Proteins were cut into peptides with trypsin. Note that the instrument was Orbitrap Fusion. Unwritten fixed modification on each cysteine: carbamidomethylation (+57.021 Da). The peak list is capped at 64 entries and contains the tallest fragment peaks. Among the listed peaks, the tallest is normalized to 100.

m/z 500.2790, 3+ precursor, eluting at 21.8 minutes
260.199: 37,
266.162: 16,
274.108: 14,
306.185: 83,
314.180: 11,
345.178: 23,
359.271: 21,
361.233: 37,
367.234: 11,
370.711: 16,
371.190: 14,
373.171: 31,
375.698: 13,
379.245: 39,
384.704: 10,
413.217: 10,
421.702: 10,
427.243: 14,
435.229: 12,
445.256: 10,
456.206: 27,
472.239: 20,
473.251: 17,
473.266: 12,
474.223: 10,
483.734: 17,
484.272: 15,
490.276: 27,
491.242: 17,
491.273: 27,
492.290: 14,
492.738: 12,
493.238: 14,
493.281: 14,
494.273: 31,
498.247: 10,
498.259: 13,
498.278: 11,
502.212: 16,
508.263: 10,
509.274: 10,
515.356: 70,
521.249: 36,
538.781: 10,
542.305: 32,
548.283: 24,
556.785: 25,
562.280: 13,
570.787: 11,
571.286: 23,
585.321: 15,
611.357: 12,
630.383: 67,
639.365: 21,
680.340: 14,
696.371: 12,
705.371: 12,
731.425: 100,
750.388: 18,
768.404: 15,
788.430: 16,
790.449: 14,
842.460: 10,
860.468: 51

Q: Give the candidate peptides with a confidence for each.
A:
#1 HKLPYETDGVVIK - very high, 99%

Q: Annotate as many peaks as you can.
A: 260.199 is y2; 266.162 is b2; 359.271 is y3; 361.233 is b3-H2O; 371.190 is int DGVV; 373.171 is int TDGV; 375.698 is b6-H2O^2+; 379.245 is b3; 384.704 is b6^2+; 435.229 is b7^2+; 483.734 is b8-H2O^2+; 492.738 is b8^2+; 493.238 is b8^2+ 13C; 494.273 is prec-H2O^3+; 515.356 is y5; 521.249 is b9^2+; 562.280 is b10-NH3^2+; 570.787 is b10^2+; 630.383 is y6; 639.365 is b5; 731.425 is y7; 750.388 is b6-H2O; 768.404 is b6; 842.460 is y8-H2O; 860.468 is y8

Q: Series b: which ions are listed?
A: b2, b3, b5, b6, b7, b8, b9 and b10.